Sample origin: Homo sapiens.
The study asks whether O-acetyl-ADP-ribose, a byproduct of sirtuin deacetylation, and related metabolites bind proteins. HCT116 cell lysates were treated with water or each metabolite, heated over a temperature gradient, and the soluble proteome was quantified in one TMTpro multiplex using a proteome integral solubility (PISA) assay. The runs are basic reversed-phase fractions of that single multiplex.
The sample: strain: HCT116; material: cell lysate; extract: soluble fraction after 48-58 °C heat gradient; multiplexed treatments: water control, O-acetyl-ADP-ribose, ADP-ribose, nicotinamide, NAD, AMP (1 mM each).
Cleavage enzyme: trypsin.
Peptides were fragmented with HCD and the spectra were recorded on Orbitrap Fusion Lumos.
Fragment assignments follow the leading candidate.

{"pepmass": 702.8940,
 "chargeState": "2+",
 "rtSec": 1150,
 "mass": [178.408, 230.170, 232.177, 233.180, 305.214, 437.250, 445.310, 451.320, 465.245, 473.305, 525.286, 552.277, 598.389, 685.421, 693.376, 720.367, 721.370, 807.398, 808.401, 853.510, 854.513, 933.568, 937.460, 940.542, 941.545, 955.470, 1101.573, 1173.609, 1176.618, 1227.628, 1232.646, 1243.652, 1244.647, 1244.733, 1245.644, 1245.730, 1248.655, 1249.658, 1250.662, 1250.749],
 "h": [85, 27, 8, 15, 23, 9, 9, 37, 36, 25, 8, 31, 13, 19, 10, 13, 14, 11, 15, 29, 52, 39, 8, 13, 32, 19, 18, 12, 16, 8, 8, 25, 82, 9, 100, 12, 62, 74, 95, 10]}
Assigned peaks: tag ion at 305.214, a1 at 437.250, y1 at 451.320, b1 at 465.245, b2 at 552.277, y2 at 598.389, y3 at 685.421, b4 at 720.367, b5 at 807.398, y5 at 853.510, y6 at 940.542
Top candidate: (tmtpro)-C(cam)SPASFK(tmtpro) (almost certain)
PTMs: a TMTpro tag on the N-terminus, carbamidomethylation on C1 and a TMTpro tag on K7
Error: +0.4 ppm
Cleavages seen: 5 of 6
From protein: Importin-5 (IPO5, O00410)
Species: Homo sapiens
Specificity: one end was not made by the enzyme
Residues the ladder does not order: P3-A4